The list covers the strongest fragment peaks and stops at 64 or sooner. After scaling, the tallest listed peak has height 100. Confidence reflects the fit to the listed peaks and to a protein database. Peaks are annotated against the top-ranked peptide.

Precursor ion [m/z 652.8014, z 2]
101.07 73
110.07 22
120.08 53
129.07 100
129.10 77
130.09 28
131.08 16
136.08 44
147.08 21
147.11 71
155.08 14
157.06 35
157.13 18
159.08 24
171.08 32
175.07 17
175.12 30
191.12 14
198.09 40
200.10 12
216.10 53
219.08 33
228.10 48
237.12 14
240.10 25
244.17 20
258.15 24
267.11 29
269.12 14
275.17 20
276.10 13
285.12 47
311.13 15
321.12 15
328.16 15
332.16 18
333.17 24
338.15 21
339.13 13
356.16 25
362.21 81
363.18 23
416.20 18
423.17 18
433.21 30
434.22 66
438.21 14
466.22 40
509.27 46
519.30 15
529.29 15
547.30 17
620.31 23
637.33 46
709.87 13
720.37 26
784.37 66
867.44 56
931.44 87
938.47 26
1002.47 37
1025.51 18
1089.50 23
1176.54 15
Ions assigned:
101.07,a1
110.07,immonium H
175.12,y1
198.09,b2-H2O
216.10,b2
285.12,b3-H2O
356.16,b4-H2O
466.22,y7++
931.44,y7
1002.47,y8
1089.50,y9
1176.54,y10
Best candidate: QSSAHTQ(deam)TC(cam)KR, 0.85
Modifications: deamidation on Q7 and carbamidomethylation on C9 | Chemical formula: C50H85N19O20S | Bonds covered: 5 of 10 | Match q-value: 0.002 | Protein match: Pescadillo homolog (Esi_0088_0044, D7G8B4) | Species: Ectocarpus siliculosus | Observed mass: 1303.588 Da

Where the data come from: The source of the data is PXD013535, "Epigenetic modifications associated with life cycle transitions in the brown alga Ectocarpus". Taxonomy: Ectocarpus siliculosus. Recorded for this sample: strain: Ec32; material: histones from isolated nuclei; extract: acid-extracted histones, SDS-PAGE gel band, protease digest. Protein cleavage by trypsin. The instrument in this experiment was Q Exactive HF-X; ions were fragmented by HCD.